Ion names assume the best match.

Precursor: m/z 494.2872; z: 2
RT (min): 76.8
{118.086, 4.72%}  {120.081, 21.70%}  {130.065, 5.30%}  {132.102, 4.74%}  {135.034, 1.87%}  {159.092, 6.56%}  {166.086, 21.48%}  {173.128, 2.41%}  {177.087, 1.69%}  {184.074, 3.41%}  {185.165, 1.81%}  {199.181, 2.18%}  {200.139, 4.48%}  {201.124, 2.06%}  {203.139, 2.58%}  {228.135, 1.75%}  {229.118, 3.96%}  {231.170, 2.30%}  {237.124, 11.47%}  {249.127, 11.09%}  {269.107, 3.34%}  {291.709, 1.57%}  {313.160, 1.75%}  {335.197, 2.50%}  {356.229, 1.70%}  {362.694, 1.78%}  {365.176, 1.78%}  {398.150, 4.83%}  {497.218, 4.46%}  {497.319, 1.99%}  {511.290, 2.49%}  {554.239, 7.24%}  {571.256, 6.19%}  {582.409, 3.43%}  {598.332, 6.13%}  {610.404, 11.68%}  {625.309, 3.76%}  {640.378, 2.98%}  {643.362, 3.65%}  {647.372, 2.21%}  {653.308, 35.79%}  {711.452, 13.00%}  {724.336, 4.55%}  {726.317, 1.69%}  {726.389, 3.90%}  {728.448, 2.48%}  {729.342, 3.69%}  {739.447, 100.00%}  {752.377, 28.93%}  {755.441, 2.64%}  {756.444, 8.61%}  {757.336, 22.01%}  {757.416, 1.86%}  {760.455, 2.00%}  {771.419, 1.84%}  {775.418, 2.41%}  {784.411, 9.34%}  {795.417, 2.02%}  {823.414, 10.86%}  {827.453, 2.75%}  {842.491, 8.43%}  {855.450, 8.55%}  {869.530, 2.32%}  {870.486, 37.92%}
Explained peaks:
mz,ion
118.086,y1
249.127,y2
775.418,y7
497.319,b5
610.404,b6
739.447,b7
870.486,b8
185.165,a2
582.409,a6
711.452,a7
842.491,a8
Rank 1: VLRGALEMV [firm, 99%]
Elemental formula: C43H78N12O12S
Monoisotopic mass: 986.5583 Da
Mass error: +1.6 ppm
Explained intensity: 38%
Cleavages seen: 5 of 8
Species: Homo sapiens
Observed mass: 986.560 Da
Order taken from the database: V1-L2, R3-A5
Probable second peptide in the scan: MHEVGVVAF (2+), giving y1 166.086, y2 237.124, b2 269.107, b3 398.150, b4 497.218, b5 554.239, b6 653.308, b7 752.377, b8 823.414

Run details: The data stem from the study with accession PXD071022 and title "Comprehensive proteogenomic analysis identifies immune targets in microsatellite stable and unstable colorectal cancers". Species of origin: Homo sapiens. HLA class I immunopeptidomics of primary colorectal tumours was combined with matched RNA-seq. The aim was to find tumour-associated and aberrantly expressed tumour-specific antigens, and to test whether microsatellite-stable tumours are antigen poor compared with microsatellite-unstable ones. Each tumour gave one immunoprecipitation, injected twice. Experimental condition: material: primary tumor tissue (colon); clinical group: colorectal adenocarcinoma; extract: HLA class I peptides (W6/32 immunoprecipitation). There was no protease digestion in this experiment. Analysis was carried out on Orbitrap Ascend.